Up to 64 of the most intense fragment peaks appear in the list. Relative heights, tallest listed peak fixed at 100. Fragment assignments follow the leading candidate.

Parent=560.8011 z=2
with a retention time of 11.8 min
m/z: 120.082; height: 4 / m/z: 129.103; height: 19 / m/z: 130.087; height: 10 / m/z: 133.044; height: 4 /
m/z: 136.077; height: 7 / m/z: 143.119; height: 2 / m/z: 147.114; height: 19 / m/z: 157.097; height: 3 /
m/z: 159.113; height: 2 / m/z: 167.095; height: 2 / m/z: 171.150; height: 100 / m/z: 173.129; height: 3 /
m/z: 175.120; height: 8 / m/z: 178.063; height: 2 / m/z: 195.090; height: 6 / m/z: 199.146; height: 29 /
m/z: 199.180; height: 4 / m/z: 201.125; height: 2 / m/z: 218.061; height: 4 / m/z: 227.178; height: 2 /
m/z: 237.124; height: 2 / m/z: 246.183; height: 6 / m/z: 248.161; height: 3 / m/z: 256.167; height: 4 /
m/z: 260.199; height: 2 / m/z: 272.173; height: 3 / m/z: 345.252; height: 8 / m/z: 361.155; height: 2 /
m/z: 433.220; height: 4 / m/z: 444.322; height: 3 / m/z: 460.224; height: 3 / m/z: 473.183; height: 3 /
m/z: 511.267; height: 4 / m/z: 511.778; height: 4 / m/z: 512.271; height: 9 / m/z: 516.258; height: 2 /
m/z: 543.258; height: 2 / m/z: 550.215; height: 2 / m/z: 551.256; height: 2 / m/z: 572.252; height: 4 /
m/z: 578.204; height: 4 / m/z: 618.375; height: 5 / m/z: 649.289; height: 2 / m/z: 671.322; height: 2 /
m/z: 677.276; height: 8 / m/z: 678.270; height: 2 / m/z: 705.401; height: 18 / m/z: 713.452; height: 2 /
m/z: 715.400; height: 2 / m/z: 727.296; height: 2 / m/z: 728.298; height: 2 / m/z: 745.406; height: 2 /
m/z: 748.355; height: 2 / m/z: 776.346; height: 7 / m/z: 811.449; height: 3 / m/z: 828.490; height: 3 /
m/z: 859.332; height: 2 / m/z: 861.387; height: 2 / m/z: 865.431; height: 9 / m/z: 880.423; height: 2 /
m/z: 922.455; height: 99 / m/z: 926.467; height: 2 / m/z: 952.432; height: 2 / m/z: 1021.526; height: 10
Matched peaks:
y1-18: 129.103
y1-17: 130.087
imm. C(cam): 133.044
y1: 147.114
int VG: 157.097
a2: 171.150
b2: 199.146
int GC[Carbamidomethyl]: 218.061
y2: 246.183
b3: 256.167
y3: 345.252
int SC[Propionamide]V: 361.155
y7^2: 433.220
y4: 444.322
int SC[Propionamide]VV: 460.224
y9^2: 511.267
y5: 618.375
a6: 649.289
b6: 677.276
y6: 705.401
a7: 748.355
b7: 776.346
y7: 865.431
y8: 922.455
y9: 1021.526
Interpretation: VVGC[Carbamidomethyl]SC[Propionamide]VVVK (high)
PTMs: carbamidomethylation on C4 and propionamide on C6 | Theoretical neutral mass: 1119.5780 Da | Precursor error: +8.6 ppm | Explained intensity: 77% | Backbone bonds with an ion: 9 of 9 | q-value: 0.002 | Source protein: Small ribosomal subunit protein eS12 (RPS12, P25398) | Observed mass: 1119.588 Da

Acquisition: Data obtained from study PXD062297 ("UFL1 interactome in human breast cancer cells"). The biological material was derived from Homo sapiens. The sample: strain: MDA-MB-231; material: cells; genotype: stable expression of Flag-UFL1; treatment: MG132; anti-Flag pull-down of Flag-UFL1; time: 6 h MG132; extract: anti-Flag immunoprecipitate, in-gel tryptic digest. Digestion protease: trypsin. MS/MS on Q Exactive, fragmentation by HCD.